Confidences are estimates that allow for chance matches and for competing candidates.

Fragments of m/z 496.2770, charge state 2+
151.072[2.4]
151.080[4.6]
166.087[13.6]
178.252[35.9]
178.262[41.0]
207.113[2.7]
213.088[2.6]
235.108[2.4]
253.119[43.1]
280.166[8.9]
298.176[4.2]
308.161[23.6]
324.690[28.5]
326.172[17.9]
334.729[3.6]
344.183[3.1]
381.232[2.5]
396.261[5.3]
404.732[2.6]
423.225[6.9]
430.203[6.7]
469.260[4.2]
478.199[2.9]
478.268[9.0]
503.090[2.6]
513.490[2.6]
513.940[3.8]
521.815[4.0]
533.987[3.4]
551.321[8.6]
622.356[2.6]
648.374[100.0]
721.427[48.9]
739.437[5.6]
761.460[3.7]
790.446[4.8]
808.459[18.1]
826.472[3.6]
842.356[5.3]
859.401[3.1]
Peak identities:
166.087	y1 +F
253.119	y2 +S
423.225	y4 +AV
551.321	y5 +K
648.374	y6 +P
324.690	y6(2+)
761.460	y7 +I
381.232	y7(2+)
344.183	b3 +ETI
739.437	b7
826.472	b8 +S
235.108	y2-H2O
213.088	b2-H2O
326.172	b3-H2O
622.356	b6-H2O
721.427	b7-H2O
808.459	b8-H2O
404.732	b8-H2O(2+)
396.261	internal-PKAV
Candidates, best first:
1. ETIPKAVSF, 99%
Mods: none
Calculated mass: 990.5386 Da
Bonds covered: 6 of 8
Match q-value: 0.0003
Measured neutral mass: 990.539 Da
Residues the ladder does not order: E1-T2, A6-V7

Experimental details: Organism of origin: Homo sapiens. Sample details: material: brain tumor tissue; clinical group: medulloblastoma; extract: HLA class I immunoprecipitation (W6/32). Digestion: none; peptides measured without protease treatment. Which instrument and fragmentation? Orbitrap Fusion Lumos and CID.